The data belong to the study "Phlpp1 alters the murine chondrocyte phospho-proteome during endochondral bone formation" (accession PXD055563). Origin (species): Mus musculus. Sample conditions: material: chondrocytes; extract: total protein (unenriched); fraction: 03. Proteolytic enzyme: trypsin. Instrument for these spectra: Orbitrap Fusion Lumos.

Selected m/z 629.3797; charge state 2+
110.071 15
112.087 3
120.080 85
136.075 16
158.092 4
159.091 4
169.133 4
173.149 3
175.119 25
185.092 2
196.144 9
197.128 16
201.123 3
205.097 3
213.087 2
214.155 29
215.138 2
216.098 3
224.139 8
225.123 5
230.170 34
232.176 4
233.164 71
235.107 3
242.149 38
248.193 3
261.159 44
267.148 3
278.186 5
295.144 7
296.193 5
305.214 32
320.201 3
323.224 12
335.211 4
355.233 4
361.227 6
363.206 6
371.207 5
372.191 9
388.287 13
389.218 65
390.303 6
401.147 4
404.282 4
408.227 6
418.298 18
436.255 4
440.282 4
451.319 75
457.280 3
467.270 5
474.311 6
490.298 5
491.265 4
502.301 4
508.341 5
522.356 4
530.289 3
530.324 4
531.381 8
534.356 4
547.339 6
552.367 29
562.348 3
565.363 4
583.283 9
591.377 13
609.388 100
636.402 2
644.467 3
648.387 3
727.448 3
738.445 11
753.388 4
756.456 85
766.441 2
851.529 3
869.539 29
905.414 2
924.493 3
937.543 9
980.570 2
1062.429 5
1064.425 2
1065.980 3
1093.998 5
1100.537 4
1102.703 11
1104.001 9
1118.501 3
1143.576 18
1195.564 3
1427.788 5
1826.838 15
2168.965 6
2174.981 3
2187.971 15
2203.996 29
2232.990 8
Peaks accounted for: 120.080 is imm F; 205.097 is int FG; 214.155 is int LQ-CO; 233.164 is a2; 242.149 is int LQ; 261.159 is b2; 305.214 is intact tag; 355.233 is int LQL; 371.207 is b3-H2O; 372.191 is b3-NH3; 389.218 is b3; 451.319 is y1; 490.298 is y6-H2O 2+; 502.301 is b4; 534.356 is y2-H2O; 552.367 is y2; 591.377 is y3-H2O; 609.388 is y3; 738.445 is y4-H2O; 756.456 is y4; 851.529 is y5-H2O; 869.539 is y5; 980.570 is y6-NH3
What it could be:
  FLQLFGTK(tmtpro) (confident)
Modifications: a TMTpro tag on K8; Elemental formula: C55[13C]7H97N11[15N]2O14; Calculated monoisotopic mass: 1256.7453 Da; Matched intensity: 59%; Bonds covered: 6 of 7; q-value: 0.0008; Protein's organism: Mus musculus; Order not fixed by the main ion series: F1-L2